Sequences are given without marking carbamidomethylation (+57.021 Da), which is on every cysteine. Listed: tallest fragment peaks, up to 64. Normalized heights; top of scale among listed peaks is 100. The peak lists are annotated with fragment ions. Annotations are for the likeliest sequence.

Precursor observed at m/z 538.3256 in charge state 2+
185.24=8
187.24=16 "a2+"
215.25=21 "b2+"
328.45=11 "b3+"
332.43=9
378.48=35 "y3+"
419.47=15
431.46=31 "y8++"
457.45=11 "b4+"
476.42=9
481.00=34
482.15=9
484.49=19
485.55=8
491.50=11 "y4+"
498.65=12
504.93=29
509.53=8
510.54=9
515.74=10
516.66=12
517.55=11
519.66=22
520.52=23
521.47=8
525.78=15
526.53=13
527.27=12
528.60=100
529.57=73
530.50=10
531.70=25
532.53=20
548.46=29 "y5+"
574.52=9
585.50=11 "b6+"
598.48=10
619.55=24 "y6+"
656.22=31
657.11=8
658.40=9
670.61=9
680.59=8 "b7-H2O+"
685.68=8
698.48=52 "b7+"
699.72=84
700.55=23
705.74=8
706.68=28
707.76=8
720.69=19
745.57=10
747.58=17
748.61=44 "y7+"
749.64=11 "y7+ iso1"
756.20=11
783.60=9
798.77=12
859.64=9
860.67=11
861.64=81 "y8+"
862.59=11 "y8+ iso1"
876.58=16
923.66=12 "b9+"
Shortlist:
* TLIEAGLPQK[Label:13C(6)], 99%
Modified residues: a heavy SILAC label on K10
Chemical formula: C42[13C]6H84N12O15
Mass error: -1.3 ppm
Intensity explained: 32%
Backbone bonds with an ion: 7 of 9
Protein match: Heterogeneous nuclear ribonucleoprotein R (HNRNPR, O43390)
Location: 32-41
Taxon: Homo sapiens
Order taken from the database: T1-L2, P8-Q9

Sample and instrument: The sample analysed here came from Homo sapiens. Experimental condition: strain: HCT116; material: cells; treatment: anti-FLAG immunoprecipitation (iChIP of p16INK4A locus). Digestion: trypsin. Recorded with CID fragmentation (instrument: LTQ Orbitrap Velos). Expect fragment mass errors of up to 0.5 m/z.